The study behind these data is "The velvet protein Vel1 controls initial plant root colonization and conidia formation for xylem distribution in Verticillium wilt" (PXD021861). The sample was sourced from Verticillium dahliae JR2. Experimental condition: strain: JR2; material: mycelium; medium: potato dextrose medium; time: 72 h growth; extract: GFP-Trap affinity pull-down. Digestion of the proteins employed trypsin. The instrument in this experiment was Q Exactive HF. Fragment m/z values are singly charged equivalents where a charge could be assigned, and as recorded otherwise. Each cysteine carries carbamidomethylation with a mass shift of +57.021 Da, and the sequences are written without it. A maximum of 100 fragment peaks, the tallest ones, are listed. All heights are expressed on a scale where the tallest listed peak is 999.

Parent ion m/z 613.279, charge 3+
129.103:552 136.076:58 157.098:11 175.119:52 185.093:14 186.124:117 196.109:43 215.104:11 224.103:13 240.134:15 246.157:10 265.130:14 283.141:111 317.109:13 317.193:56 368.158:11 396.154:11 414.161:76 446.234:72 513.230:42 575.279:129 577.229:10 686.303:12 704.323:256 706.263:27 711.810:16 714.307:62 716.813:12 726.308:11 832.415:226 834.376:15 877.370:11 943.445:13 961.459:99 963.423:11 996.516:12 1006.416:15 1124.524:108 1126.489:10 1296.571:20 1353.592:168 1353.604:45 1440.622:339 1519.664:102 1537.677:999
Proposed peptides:
  DGKPSGGDYEKEEEAAR [confident, 99%]
Theoretical neutral mass: 1836.8126 Da; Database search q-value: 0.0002; Neutral mass: 1836.815 Da; Residues whose order the peaks leave open: D1-K3, G7-D8
Peak annotations:
ion	m/z
y1	175.119
y2	246.157
y3	317.193
y4	446.234
y5	575.279
y6	704.323
y7	832.415
y8	961.459
y9	1124.524
y11	1296.571
y12	1353.592
y13	1440.622
y14	1537.677
y14^3+	513.230
b8	714.307
b9	877.370
b10	1006.416
y8-18	943.445
y13-18^2+	711.810
y14-18	1519.664
b3-18	283.141
int. PS-28	157.098
int. PS	185.093
int. GK	186.124
int. SGGD	317.109
int. PSGGD	414.161
int. PSGGDY	577.229
Y immonium	136.076